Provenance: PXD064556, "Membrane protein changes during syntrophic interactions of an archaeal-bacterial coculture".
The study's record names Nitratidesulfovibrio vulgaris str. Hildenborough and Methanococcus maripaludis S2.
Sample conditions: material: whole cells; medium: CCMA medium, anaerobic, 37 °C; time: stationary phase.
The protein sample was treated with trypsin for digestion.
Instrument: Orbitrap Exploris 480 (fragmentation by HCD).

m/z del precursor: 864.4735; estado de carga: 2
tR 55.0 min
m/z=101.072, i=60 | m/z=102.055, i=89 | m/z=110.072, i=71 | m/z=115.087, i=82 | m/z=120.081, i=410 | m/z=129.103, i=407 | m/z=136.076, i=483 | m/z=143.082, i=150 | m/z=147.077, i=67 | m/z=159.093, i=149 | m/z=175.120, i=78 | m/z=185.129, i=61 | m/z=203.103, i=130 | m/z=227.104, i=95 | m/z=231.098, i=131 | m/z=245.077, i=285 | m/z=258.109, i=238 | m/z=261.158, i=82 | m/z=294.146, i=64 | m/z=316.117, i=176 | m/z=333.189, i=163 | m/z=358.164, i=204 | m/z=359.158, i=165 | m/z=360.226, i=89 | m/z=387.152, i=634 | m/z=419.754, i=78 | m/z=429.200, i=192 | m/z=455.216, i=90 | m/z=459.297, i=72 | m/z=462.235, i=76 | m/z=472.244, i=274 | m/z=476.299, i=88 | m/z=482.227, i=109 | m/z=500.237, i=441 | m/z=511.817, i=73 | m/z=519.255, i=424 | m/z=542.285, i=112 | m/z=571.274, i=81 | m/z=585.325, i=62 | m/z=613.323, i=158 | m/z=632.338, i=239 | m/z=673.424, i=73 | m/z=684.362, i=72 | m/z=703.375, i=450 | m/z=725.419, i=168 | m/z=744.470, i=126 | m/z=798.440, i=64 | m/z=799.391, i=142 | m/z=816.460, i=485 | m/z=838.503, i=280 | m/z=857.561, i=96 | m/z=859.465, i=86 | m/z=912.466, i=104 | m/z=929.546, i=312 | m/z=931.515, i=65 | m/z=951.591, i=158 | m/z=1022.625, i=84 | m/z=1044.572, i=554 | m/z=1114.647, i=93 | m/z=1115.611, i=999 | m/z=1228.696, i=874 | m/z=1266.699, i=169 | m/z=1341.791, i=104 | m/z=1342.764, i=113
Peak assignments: 102.055 (imm E), 115.087 (a2), 143.082 (b2), 175.120 (y1), 185.129 (internal IA), 245.077 (internal DE), 258.109 (b3), 316.117 (internal ADE), 333.189 (y3), 358.164 (internal DEI), 359.158 (a4), 387.152 (b4), 429.200 (internal ADEI), 462.235 (y4), 472.244 (a5), 482.227 (b5-18), 500.237 (b5), 519.255 (y5), 585.325 (a6), 613.323 (b6), 632.338 (y6), 684.362 (b7), 703.375 (y7), 799.391 (b8), 816.460 (y8), 912.466 (b9), 929.546 (y9), 1044.572 (y10), 1115.611 (y11), 1228.696 (y12), 1266.699 (b13)
Putative IDs:
  AADEIIADILALGEGTR, 90%
Formula: C74H126N20O27 | Precursor mass error: +12.9 ppm | Backbone bonds with an ion: 14 of 16 | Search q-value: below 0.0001 | Source protein: UvrABC system protein A (uvrA, Q72AK5) | Protein's organism: Nitratidesulfovibrio vulgaris